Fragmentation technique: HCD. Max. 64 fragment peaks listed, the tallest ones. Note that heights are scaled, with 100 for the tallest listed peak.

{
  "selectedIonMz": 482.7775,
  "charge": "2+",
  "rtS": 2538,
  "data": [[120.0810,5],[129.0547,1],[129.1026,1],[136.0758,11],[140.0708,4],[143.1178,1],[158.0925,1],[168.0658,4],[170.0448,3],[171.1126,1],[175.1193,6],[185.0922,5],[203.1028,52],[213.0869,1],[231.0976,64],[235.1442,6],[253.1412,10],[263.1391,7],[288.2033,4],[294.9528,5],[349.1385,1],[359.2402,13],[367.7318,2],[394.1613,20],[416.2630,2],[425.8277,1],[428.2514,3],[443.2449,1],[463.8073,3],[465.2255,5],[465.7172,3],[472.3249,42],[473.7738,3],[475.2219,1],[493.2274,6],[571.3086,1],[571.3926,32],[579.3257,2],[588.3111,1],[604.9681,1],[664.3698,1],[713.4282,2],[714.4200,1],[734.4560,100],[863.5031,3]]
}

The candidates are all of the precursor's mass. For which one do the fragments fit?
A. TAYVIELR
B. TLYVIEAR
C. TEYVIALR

C, that is, TEYVIALR.

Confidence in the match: 99%
Peak assignments: imm(Y) at 136.0758, y1-NH3 at 158.0925, y1 at 175.1193, a2 at 203.1028, b2-H2O at 213.0869, b2 at 231.0976, internal YV-CO at 235.1442, internal YV at 263.1391, y2 at 288.2033, y3 at 359.2402, y6++ at 367.7318, b3 at 394.1613, y4 at 472.3249, p-H2O++ at 473.7738, b4-H2O at 475.2219, b4 at 493.2274, y5 at 571.3926, y6 at 734.4560, y7 at 863.5031